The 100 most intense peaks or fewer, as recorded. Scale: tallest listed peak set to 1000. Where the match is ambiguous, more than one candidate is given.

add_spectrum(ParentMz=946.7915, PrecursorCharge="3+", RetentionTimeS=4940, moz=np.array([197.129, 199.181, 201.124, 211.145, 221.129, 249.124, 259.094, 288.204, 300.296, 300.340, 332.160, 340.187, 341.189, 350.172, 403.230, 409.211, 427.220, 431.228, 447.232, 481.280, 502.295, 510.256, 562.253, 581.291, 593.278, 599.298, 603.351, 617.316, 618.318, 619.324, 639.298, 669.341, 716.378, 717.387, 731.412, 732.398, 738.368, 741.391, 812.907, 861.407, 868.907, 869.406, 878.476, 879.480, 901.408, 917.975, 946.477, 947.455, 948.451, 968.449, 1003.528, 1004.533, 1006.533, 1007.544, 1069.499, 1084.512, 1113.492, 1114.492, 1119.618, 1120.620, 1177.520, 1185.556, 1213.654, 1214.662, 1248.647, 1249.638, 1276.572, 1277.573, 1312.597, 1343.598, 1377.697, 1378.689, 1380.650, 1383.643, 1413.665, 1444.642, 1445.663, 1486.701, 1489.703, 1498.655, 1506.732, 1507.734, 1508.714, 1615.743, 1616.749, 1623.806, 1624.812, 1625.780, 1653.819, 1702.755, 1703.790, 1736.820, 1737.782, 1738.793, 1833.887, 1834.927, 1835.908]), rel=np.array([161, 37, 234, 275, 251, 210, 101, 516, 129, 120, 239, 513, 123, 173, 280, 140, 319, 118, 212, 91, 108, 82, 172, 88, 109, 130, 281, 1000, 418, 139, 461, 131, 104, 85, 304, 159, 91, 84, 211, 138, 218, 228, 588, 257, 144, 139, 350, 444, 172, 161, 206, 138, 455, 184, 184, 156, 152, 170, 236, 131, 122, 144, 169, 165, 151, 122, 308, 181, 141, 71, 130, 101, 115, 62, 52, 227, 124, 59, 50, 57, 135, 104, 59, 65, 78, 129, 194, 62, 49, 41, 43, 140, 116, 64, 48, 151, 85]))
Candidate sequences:
1. DINKNSNDVNAFEEELQFQTVDLR, probability 99%
Theoretical neutral mass: 2837.3468 Da
Share of listed intensity explained: 30%
Source protein: Eukaryotic translation initiation factor 3 subunit D (PF3D7_1007900, Q8IJW4)
Taxon: Plasmodium falciparum
Matched peaks: 201.124 (a2), 288.204 (y2), 403.230 (y3), 431.228 (y7-NH3 2+), 502.295 (y4), 593.278 (b11 2+), 603.351 (y5), 731.412 (y6), 878.476 (y7), 879.480 (y7 iso1), 901.408 (b8), 1006.533 (y8), 1007.544 (y8 iso1), 1114.492 (b10), 1119.618 (y9), 1120.620 (y9 iso1), 1185.556 (b11), 1248.647 (y10), 1377.697 (y11), 1378.689 (y11 iso1), 1444.642 (b13-NH3), 1489.703 (y12-NH3), 1506.732 (y12), 1507.734 (y12 iso1), 1653.819 (y13), 1702.755 (b15-NH3)

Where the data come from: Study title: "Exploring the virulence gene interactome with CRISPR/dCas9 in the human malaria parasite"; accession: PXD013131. Origin (species): Plasmodium falciparum 3D7. Experimental condition: strain: 3D7. Digest: trypsin. Fragmentation: HCD; instrument: Q Exactive HF-X.